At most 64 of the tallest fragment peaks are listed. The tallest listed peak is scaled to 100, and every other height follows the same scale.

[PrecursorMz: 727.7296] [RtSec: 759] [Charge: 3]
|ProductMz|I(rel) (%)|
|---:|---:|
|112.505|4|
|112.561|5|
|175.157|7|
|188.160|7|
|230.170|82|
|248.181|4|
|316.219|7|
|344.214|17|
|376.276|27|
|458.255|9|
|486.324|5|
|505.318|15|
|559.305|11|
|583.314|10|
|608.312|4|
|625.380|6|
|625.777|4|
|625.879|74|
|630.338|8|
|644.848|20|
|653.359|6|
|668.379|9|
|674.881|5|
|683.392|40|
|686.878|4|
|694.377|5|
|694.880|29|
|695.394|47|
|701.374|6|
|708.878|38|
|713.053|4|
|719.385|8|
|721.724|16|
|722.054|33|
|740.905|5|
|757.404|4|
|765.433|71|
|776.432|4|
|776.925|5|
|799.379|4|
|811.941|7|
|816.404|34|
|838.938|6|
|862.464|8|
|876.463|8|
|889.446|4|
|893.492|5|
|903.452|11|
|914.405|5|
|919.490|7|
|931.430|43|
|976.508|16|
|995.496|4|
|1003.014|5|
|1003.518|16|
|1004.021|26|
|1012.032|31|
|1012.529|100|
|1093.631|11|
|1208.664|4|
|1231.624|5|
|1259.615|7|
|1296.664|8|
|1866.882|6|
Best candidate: [+229.1629]-NNTAADDK[+229.1629]QPYEK[+229.1629]
ID confidence: 99%
Also possible: none found
PTMs: a TMT 6/10/11-plex tag on the N-terminus, a TMT 6/10/11-plex tag on K8 and a TMT 6/10/11-plex tag on K13; Elemental formula: C86[13C]12H156N21[15N]3O31; Precursor error: -0.6 ppm; Intensity explained: 62%; Cleavages seen: 12 of 12; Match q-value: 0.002; Measured neutral mass: 2180.167 Da; Specificity: one end was not made by the enzyme; Stretches of unproven order: none
Peak labels: tag ion at 230.170, a1 at 316.219, b1 at 344.214, y1 at 376.276, b2 at 458.255, internal K[+229.1629]Q at 486.324, y2 at 505.318, b3 at 559.305, y6^2 at 625.879, b4 at 630.338, b8^2 at 644.848, y3 at 668.379, y7-17^2 at 674.881, y7^2 at 683.392, b5 at 701.374, b9^2 at 708.878, precursor-18^3 at 721.724, precursor-17^3 at 722.054, y8^2 at 740.905, b10^2 at 757.404, y4 at 765.433, y9^2 at 776.432, b6-17 at 799.379, y10^2 at 811.941, b6 at 816.404, b11^2 at 838.938, y11^2 at 862.464, y5-17 at 876.463, y5 at 893.492, b12^2 at 903.452, b7-17 at 914.405, y12^2 at 919.490, b7 at 931.430

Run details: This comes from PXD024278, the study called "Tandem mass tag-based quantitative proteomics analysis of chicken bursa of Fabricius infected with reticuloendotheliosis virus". Sampled organism(s): Gallus gallus. Recorded for this sample: strain: specific-pathogen-free chicken; material: bursa of Fabricius; fraction: 5. The enzyme used for digestion was trypsin. The mass spectrometer used was Q Exactive Plus, with HCD as the fragmentation method.